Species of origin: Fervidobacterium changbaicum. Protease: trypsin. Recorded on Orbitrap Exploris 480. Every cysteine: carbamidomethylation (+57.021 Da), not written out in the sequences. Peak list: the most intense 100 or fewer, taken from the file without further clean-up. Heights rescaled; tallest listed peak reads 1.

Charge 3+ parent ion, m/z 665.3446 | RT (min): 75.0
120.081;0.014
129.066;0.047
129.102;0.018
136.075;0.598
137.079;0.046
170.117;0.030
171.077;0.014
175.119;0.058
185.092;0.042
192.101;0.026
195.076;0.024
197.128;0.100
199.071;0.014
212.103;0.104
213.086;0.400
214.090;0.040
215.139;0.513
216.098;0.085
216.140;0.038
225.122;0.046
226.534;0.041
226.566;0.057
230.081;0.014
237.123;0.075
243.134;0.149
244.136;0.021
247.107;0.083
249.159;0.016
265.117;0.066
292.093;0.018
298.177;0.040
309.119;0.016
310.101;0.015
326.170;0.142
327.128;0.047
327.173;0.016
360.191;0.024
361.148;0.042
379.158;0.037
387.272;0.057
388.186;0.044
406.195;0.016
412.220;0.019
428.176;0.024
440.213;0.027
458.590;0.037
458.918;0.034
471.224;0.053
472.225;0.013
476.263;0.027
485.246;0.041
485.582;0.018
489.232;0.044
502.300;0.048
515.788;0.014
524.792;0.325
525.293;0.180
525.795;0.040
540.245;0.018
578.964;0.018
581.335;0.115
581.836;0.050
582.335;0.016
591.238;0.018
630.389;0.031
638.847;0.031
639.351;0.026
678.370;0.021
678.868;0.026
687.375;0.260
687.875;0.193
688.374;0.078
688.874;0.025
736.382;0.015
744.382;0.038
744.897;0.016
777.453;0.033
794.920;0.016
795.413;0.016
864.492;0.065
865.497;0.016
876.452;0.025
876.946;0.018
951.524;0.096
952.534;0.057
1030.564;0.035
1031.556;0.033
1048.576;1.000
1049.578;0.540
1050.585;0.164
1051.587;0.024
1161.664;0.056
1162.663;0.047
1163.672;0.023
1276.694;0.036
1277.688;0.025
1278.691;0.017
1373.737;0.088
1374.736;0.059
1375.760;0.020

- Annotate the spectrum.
  - y1, 175.119
- y3, 387.272
- y4, 502.300
- y5, 630.389
- y6, 777.453
- y7, 864.492
- y8, 951.524
- y8++, 476.263
- y9, 1048.576
- y9++, 524.792
- y10, 1161.664
- y10++, 581.335
- y11, 1276.694
- y11++, 638.847
- y12, 1373.737
- y12++, 687.375
- y14++, 794.920
- y15++, 876.452
- b2, 243.134
- b3, 406.195
- y9-H2O, 1030.564
- y9-H2O++, 515.788
- y12-H2O++, 678.370
- y12-NH3++, 678.868
- b2-H2O, 225.122
- b3-H2O, 388.186
- b4-H2O, 489.232
- a2, 215.139
- internal PS, 185.092
- internal NP, 212.103
- internal PD, 213.086
- internal TN, 216.098
- internal YT-CO, 237.123
- internal YT-H2O, 247.107
- internal YT, 265.117
- internal IPS, 298.177
- internal PDI, 326.170
- internal NPD, 327.128
- internal YTN-H2O, 361.148
- internal YTN, 379.158
- internal TNPD, 428.176
- internal NPDI, 440.213
- Imm-F, 120.081
- Imm-Y, 136.075
- Imm-Y isotope, 137.079
- internal PD isotope, 214.090
- a2 isotope, 216.140
- b2 isotope, 244.136
- internal PDI isotope, 327.173
- y9++ isotope, 525.293
- y9++ 2nd isotope, 525.795
- y10++ isotope, 581.836
- y10++ 2nd isotope, 582.335
- y11++ isotope, 639.351
- y12++ isotope, 687.875
- y12++ 2nd isotope, 688.374
- y12++ 3rd isotope, 688.874
- y7 isotope, 865.497
- y15++ isotope, 876.946
- y8 isotope, 952.534
- y9 isotope, 1049.578
- y9 2nd isotope, 1050.585
- y9 3rd isotope, 1051.587
- y10 isotope, 1162.663
- y10 2nd isotope, 1163.672
- y11 isotope, 1277.688
- y11 2nd isotope, 1278.691
- y12 isotope, 1374.736

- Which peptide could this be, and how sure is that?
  {"EIYTNPDIPSSFKDVIR": "99%"}